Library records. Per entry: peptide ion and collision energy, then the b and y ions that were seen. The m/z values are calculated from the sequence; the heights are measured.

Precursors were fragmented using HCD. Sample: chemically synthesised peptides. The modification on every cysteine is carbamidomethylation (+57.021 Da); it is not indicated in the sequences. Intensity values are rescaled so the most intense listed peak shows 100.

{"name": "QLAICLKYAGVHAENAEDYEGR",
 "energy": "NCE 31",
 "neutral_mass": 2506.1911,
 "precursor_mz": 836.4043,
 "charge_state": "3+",
 "peak_list": [[175.119, 60.2, "y1"], [232.140, 31.7, "y2"], [242.150, 49.8, "b2"], [313.187, 34.0, "b3"], [524.246, 47.3, "y4"], [639.273, 19.0, "y5"], [645.771, 49.7, "y11^2"], [677.869, 18.5, "b12^2"], [759.334, 31.6, "y14^2"], [768.316, 29.4, "y6"], [839.353, 24.2, "y7"], [904.914, 49.7, "y16^2"], [953.396, 41.0, "y8"], [961.456, 50.6, "y17^2"], [1041.471, 79.3, "y18^2"], [1082.438, 67.7, "y9"], [1098.013, 33.1, "y19^2"], [1133.531, 100.0, "y20^2"], [1153.476, 75.5, "y10"], [1290.535, 36.9, "y11"], [1446.624, 22.5, "y13"]]}

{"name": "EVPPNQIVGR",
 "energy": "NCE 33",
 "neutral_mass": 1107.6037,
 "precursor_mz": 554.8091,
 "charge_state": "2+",
 "peak_list": [[175.119, 3.5, "y1"], [229.118, 2.4, "b2"], [232.140, 1.7, "y2"], [331.209, 2.7, "y3"], [392.227, 15.6, "y7^2"], [440.754, 100.0, "y8^2"], [444.293, 3.1, "y4"], [572.352, 2.4, "y5"], [686.394, 4.3, "y6"], [783.447, 19.6, "y7"], [880.500, 17.4, "y8"]]}

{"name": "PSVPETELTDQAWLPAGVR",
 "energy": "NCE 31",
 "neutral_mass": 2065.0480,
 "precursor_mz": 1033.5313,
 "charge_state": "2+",
 "peak_list": [[175.119, 13.9, "y1"], [185.092, 7.0, "b2"], [284.160, 10.2, "b3"], [331.209, 5.9, "y3"], [402.246, 3.0, "y4"], [499.299, 100.0, "y5"], [510.256, 6.0, "b5"], [611.304, 2.9, "b6"], [612.383, 32.3, "y6"], [740.346, 9.7, "b7"], [798.462, 23.1, "y7"], [853.430, 7.2, "b8"], [869.499, 16.6, "y8"], [891.955, 22.6, "y16^2"], [997.558, 22.9, "y9"], [1069.505, 6.0, "b10"], [1112.585, 25.3, "y10"], [1213.632, 35.5, "y11"], [1268.600, 3.8, "b12"], [1326.716, 21.3, "y12"], [1455.759, 7.7, "y13"], [1556.807, 14.0, "y14"], [1782.902, 7.5, "y16"]]}

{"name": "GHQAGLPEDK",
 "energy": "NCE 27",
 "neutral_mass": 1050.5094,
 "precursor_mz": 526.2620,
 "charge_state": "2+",
 "peak_list": [[147.113, 8.9, "y1"], [195.088, 100.0, "b2"], [262.140, 26.2, "y2"], [323.146, 33.8, "b3"], [331.174, 0.8, "b7^2"], [391.182, 1.8, "y3"], [394.183, 15.7, "b4"], [429.222, 1.2, "y8^2"], [451.205, 4.4, "b5"], [488.235, 45.1, "y4"], [497.751, 12.2, "y9^2"], [564.289, 31.3, "b6"], [601.319, 3.1, "y5"], [658.341, 22.7, "y6"], [661.342, 1.2, "b7"], [729.378, 43.4, "y7"], [790.384, 9.3, "b8"], [857.436, 51.8, "y8"], [905.411, 5.9, "b9"]]}

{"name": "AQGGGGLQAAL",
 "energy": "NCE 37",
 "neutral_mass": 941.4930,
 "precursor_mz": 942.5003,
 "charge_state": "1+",
 "peak_list": [[132.102, 16.0, "y1"], [200.103, 100.0, "b2"], [203.139, 19.5, "y2"], [257.124, 23.6, "b3"], [274.176, 2.4, "y3"], [314.146, 16.1, "b4"], [371.167, 15.0, "b5"], [402.235, 5.9, "y4"], [428.189, 29.5, "b6"], [541.273, 52.2, "b7"], [669.331, 9.2, "b8"], [740.369, 5.6, "b9"], [811.406, 1.0, "b10"]]}